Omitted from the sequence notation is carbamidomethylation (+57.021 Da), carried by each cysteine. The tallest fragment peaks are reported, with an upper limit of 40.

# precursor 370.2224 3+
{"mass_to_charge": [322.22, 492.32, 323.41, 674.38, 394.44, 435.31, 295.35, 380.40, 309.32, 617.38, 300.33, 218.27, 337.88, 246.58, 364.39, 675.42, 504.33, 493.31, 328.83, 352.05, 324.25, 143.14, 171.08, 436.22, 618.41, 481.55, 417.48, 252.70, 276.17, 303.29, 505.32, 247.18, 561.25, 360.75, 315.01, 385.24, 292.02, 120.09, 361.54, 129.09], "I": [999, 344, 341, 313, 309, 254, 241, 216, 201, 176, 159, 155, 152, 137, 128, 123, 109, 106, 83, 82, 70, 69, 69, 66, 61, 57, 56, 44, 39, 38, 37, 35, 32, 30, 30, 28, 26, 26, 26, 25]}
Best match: FKIDLGIFR - 99%
Modified residues: none; Elemental formula: C54H85N13O12; Monoisotopic mass: 1107.6441 Da; Error: +1.2 ppm; Matched intensity: 75%; Bond coverage: 7 of 8; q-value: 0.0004; Residues whose order the peaks leave open: F8-R9
Fragment assignments:
218.27 → y3++
246.58 → y4++
252.70 → b4++
276.17 → b2+
300.33 → b5-H2O++
303.29 → y5++
309.32 → b5++
322.22 → y2+
328.83 → b6-H2O++
337.88 → b6++
360.75 → y6++
364.39 → prec-H2O+++
385.24 → b7-H2O++
394.44 → b7++
435.31 → y3+
436.22 → y3+ isotope
481.55 → y8++
492.32 → y4+
493.31 → y4+ isotope
504.33 → b4+
505.32 → b4+ isotope
617.38 → b5+
618.41 → b5+ isotope
674.38 → b6+
675.42 → b6+ isotope

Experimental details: Sample details: run type: standard; material: synthetic tryptic peptide pool. The mass spectrometer used was Orbitrap Fusion ETD, with CID as the fragmentation method. Fragment m/z values are accurate only to about 0.5. Sample: chemically synthesised peptides.